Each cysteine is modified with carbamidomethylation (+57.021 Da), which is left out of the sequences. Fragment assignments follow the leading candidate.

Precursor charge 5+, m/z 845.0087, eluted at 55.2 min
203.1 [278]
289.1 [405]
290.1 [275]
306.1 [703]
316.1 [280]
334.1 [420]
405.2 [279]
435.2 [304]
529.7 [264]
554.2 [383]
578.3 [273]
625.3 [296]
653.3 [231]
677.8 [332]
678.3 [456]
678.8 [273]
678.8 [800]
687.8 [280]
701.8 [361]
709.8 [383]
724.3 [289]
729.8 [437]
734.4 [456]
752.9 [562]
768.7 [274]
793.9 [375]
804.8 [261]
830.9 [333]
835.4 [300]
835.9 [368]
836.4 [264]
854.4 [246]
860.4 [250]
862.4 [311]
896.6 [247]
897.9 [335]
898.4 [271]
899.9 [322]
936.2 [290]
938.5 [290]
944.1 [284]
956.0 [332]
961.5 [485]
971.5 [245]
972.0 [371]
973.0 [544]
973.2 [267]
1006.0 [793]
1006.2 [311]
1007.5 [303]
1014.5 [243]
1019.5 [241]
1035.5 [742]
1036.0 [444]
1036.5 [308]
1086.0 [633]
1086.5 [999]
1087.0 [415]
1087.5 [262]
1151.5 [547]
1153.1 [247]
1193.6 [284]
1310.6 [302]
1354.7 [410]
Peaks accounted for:
y19 2+	1086.5
y18 2+	1035.5
a3	306.1
y20 2+	1151.5
b7-H2O	734.4
b3	334.1
b12 2+	709.8
b8-H2O	835.4
y7	938.5
a7 or y19 3+	724.3
b3-H2O	316.1
y3 or b4	405.2
b2	203.1
b25 3+ or y15 2+	898.4
y16 2+	971.5
Ranking:
* TTMAALYTHHQYIAGFIMTGAFAHGAIFFIRDFDEEK 90%
Theoretical neutral mass: 4220.0288 Da
Error: -5.1 ppm
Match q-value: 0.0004
Observed mass: 4220.007 Da
Residues the ladder does not order: A4-Y12, I13-I17, G20-A21, F22-I30, R31-K37

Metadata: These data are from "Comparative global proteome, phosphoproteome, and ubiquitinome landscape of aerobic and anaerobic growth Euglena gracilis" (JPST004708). organism=Euglena gracilis. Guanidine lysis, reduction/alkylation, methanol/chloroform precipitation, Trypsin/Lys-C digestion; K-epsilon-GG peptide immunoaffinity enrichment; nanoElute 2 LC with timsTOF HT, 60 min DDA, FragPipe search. The sample: strain: NIES-48; material: cells; treatment: aerobic; medium: nitrogen-free modified Cramer-Myers medium pH 3.5; extract: K-epsilon-GG ubiquitin remnant peptide enrichment; method: timsTOF HT, 60 min gradient, DDA. Peptides were generated by digestion with trypsin. Fragment masses are of low resolution, good to about 0.5 m/z.